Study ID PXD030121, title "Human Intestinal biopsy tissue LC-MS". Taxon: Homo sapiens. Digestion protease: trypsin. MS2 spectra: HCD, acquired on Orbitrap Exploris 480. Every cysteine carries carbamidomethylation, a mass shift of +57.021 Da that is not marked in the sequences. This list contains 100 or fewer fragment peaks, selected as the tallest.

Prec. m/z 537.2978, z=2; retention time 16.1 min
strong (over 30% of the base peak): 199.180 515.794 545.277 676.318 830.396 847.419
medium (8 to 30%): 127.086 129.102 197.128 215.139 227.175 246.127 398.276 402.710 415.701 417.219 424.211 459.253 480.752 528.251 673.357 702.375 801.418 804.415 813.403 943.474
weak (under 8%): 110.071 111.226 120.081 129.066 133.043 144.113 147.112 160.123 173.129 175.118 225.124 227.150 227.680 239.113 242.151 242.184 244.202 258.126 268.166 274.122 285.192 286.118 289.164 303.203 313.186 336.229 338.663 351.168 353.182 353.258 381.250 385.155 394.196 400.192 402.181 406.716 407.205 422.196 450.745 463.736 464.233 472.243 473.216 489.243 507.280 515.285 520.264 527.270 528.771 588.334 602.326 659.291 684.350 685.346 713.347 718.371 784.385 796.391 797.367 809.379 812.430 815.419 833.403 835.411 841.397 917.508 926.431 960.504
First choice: LLK(+43.01)MQNQR
Certainty: 90%
Mods: carbamylation on K3
Bonds covered: 6 of 7
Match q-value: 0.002
Protein match: Ferritin light chain (FTL, P02792)
Residues: 66-73
Species: Homo sapiens
Precursor neutral mass: 1072.581 Da
Stretches of unproven order: N6-Q7
Peak annotations:
175.12: y1+
199.18: a2+
227.18: b2+
285.19: int. LK(+43.01)
338.66: y5++
381.25: b3-NH3+
398.28: b3+
400.19: y3-NH3+
415.70: y6-NH3++
417.22: y3+
424.21: y6++
472.24: y7-NH3++
480.75: y7++
527.27: y4-H2O+
528.25: y4-NH3+
545.28: y4+
659.29: y5-NH3+
676.32: y5+
830.40: y6-NH3+
847.42: y6+
943.47: y7-NH3+
960.50: y7+